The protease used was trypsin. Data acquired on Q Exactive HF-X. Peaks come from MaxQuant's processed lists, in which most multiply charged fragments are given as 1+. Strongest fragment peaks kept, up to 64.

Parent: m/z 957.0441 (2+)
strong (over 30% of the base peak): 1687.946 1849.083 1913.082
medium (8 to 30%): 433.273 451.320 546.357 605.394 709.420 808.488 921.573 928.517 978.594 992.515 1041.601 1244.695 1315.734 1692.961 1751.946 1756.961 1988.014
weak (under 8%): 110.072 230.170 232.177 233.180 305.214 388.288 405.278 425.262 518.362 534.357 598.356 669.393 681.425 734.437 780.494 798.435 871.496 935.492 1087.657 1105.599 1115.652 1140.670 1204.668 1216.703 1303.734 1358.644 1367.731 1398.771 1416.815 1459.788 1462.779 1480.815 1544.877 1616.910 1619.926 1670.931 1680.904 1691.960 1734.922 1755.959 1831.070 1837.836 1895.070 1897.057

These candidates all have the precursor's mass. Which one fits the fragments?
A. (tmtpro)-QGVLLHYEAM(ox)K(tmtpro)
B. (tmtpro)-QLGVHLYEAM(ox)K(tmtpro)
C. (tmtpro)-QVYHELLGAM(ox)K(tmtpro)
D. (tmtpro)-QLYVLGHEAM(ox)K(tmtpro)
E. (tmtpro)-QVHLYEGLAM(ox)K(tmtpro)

Answer D: (tmtpro)-QLYVLGHEAM(ox)K(tmtpro). Matched fragment ions of the b and y series: 10 for A, 12 for B, 8 for C, 20 for D and 8 for E.

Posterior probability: 0.99
Explained peaks: 1913.082 (p), 808.488 (b4), 709.420 (b3), 433.273 (b1), 921.573 (b5), 546.357 (b2), 928.517 (y6-CH4SO), 451.320 (y1), 1041.601 (y7-CH4SO), 1244.695 (b8), 978.594 (b6), 605.394 (y3-CH4SO), 992.515 (y6), 1315.734 (b9), 1115.652 (b7), 734.437 (y4-CH4SO), 871.496 (y5-CH4SO), 669.393 (y3), 305.214 (intact tag), 1105.599 (y7), 534.357 (y2-CH4SO), 1416.815 (y10-CH4SO), 1140.670 (y8-CH4SO), 1303.734 (y9-CH4SO), 681.425 (a3), 1087.657 (a7), 798.435 (y4), 1367.731 (y9), 935.492 (y5), 780.494 (a4), 1398.771 (b10-CH4SO), 405.278 (a1), 598.356 (y2), 1204.668 (y8), 1480.815 (y10), 110.072 (immonium H), 1216.703 (a8), 518.362 (a2), 1462.779 (b10)